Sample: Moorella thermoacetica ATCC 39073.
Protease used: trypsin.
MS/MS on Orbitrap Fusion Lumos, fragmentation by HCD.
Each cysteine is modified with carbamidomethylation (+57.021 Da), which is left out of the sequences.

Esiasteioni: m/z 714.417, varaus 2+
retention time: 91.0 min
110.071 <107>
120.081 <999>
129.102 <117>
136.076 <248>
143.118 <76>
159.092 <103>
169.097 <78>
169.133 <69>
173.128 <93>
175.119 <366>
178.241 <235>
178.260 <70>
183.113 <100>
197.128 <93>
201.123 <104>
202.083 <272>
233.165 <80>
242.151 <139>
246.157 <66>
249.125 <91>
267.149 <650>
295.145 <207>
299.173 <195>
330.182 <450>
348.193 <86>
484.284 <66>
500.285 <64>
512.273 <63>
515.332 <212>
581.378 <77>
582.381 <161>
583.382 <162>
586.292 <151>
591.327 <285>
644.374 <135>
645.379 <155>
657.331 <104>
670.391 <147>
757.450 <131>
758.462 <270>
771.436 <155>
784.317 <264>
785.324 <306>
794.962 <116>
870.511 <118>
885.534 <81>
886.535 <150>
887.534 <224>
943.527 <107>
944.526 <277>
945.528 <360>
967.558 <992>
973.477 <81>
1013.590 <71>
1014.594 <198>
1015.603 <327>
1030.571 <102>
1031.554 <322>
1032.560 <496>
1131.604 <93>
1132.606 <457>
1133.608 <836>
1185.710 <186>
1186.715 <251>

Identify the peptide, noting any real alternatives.
VTFLPVTPEGLVR
Posterior probability: 0.99

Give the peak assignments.
m/z 120.08: immonium F
m/z 173.13: a2
m/z 175.12: y1
m/z 183.11: b2-H2O
m/z 201.12: b2
m/z 330.18: b3-H2O
m/z 348.19: b3
m/z 484.28: y9++
m/z 670.39: y6
m/z 771.44: y7
m/z 870.51: y8
m/z 967.56: y9